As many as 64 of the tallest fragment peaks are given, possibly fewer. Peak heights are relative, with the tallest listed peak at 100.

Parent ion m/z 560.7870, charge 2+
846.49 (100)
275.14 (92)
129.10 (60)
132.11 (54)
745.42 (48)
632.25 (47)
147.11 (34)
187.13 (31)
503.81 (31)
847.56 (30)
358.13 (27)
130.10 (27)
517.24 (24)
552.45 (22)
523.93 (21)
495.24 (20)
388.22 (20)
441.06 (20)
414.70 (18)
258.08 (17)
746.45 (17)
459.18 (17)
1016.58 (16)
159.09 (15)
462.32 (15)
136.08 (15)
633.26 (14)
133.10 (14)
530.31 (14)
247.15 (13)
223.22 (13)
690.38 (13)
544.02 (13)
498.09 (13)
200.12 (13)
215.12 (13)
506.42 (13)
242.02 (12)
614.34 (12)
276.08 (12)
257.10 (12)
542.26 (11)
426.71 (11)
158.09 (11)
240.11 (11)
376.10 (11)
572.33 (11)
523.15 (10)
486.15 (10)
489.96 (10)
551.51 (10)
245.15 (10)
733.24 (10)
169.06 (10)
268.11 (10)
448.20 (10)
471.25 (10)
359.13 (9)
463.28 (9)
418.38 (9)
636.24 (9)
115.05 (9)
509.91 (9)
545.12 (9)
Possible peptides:
- NC(+57.02)TIDEIKK [secure, 99%]
Mods: carbamidomethylation on C2
Elemental formula: C46H81N13O17S
Theoretical neutral mass: 1119.5594 Da
Measured neutral mass: 1119.559 Da
Order taken from the database: none
Annotation: 846.49: y7, 275.14: y2, 129.10: y1-H2O, 745.42: y6, 632.25: y5, 147.11: y1, 503.81: y8++, 847.56: y7 M+1, 358.13: b3-H2O, 517.24: y4, 388.22: y3, 258.08: b2-NH3, 746.45: y6 M+1, 633.26: y5 M+1, 247.15: a2, 614.34: y5-H2O, 257.10: b2-H2O, 376.10: b3, 733.24: b6, 471.25: b4-H2O

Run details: The sample under study is from Plasmodium berghei anka. Sample details: strain: ANKA. Fragment tolerance: 0.5 m/z.